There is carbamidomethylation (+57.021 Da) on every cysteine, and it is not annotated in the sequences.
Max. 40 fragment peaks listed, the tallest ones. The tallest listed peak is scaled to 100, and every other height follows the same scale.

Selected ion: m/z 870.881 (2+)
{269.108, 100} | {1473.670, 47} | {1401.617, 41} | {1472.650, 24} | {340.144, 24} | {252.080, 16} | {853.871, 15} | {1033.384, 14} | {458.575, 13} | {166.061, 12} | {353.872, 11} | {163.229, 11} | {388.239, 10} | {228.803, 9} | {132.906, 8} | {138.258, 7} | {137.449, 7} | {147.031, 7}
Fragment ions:
1401.617	y11
1472.650	y12 +A
269.108	b2 +MH
340.144	b3 +A
Interpretation: MHASYQETQQMQMK
How sure: weak, 60%

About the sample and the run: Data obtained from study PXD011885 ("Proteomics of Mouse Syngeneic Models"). organism=Mus musculus. The proteins underwent trypsin digestion. The mass spectrometer used was Q Exactive, with HCD as the fragmentation method.